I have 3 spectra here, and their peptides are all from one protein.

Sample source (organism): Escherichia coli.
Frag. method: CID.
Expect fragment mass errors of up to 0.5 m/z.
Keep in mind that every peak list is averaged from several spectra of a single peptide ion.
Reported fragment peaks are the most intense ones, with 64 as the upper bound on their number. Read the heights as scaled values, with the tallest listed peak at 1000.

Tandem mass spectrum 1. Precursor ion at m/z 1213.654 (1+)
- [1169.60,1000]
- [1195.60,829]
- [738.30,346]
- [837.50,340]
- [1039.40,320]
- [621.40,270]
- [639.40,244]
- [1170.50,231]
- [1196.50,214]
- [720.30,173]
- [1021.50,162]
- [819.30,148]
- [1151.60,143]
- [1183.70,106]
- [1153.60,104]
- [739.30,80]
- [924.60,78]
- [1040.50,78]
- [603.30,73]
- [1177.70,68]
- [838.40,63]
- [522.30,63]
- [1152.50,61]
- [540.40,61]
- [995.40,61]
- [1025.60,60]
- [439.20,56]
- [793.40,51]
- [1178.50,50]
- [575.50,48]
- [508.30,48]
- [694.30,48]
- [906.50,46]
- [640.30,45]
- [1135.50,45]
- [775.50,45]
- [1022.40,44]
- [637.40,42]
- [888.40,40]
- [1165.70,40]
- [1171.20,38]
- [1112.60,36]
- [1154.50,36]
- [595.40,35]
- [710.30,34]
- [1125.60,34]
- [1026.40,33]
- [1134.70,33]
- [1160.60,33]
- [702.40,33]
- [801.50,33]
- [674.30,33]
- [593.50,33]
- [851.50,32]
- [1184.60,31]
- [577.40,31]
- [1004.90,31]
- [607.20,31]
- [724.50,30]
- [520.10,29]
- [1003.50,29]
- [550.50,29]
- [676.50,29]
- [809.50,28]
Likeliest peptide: TSHITVVVSDR, very high
Peaks accounted for: 639.40 -> b6, 738.30 -> b7, 837.50 -> b8, 1039.40 -> b10, 621.40 -> b6-H2O, 720.30 -> b7-H2O, 819.30 -> b8-H2O, 1021.50 -> b10-H2O, 1195.60 -> p-H2O, 640.30 -> b6 isotope, 739.30 -> b7 isotope, 838.40 -> b8 isotope, 1022.40 -> b10-H2O isotope, 1040.50 -> b10 isotope

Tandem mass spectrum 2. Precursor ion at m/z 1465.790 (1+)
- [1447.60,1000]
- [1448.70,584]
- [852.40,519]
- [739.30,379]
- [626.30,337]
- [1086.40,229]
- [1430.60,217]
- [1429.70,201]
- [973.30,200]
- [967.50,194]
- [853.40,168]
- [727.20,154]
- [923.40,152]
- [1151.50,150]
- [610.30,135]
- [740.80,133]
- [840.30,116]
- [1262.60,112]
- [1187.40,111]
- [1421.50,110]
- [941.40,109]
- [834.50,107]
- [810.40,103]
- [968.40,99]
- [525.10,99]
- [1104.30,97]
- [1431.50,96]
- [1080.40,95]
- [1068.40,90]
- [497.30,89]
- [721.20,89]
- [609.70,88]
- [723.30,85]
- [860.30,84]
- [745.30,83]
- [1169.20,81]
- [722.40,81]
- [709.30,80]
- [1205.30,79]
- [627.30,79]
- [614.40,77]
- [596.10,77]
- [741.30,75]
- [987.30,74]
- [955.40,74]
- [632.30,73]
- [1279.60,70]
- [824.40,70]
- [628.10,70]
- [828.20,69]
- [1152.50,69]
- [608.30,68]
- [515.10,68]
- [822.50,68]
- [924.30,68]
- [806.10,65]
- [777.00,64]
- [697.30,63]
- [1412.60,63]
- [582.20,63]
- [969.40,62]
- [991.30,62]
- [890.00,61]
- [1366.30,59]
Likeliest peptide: VSQALDILTYTNK, very high
Peaks accounted for: 525.10 -> y4, 626.30 -> y5, 739.30 -> y6, 852.40 -> y7, 967.50 -> y8, 1080.40 -> y9, 1151.50 -> y10, 1279.60 -> y11, 727.20 -> b7, 840.30 -> b8, 941.40 -> b9, 721.20 -> y6-H2O, 709.30 -> b7-H2O, 923.40 -> b9-H2O, 1086.40 -> b10-H2O, 1447.60 -> p-H2O, 627.30 -> y5 isotope, 853.40 -> y7 isotope, 924.30 -> b9-H2O isotope, 968.40 -> y8 isotope, 1152.50 -> y10 isotope

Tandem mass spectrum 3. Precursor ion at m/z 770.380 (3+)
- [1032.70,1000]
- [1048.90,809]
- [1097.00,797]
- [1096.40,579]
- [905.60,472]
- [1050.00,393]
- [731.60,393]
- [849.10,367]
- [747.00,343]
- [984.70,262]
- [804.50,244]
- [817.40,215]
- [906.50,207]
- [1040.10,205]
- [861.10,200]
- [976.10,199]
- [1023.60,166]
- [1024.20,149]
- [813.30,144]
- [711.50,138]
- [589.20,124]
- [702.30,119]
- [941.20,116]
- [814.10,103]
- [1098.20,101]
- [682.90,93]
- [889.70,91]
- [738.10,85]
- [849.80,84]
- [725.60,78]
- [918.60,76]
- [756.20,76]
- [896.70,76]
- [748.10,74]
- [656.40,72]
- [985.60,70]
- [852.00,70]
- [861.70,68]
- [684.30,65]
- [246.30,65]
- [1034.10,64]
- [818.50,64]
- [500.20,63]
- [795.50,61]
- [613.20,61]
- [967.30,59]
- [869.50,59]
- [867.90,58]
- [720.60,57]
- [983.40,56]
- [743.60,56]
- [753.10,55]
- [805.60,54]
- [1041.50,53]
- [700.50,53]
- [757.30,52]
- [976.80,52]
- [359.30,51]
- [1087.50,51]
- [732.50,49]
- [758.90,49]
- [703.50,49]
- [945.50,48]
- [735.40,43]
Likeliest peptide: VLESAIANAEHNDGADIDDLKV, very high
Peaks accounted for: 246.30 -> y2, 359.30 -> y3, 589.20 -> y5, 702.30 -> y6, 817.40 -> y7, 945.50 -> y9, 756.20 -> y14++, 813.30 -> y15++, 849.10 -> y16++, 905.60 -> y17++, 941.20 -> y18++, 984.70 -> y19++, 1048.90 -> y20++, 500.20 -> b5, 613.20 -> b6, 869.50 -> b9, 682.90 -> b13++, 711.50 -> b14++, 747.00 -> b15++, 861.10 -> b17++, 918.60 -> b18++, 976.10 -> b19++, 1032.70 -> b20++, 1097.00 -> b21++, 731.60 -> b21+++, 1040.10 -> y20-H2O++, 1023.60 -> b20-H2O++, 804.50 -> b16++ or y15-H2O++, 818.50 -> y7 isotope

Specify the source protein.
Large ribosomal subunit protein uL22 (rplV, P61175).

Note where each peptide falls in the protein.
VSQALDILTYTNK (29-41), VLESAIANAEHNDGADIDDLKV (50-71), TSHITVVVSDR (100-110).

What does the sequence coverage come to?
42% (46 of 110 residues).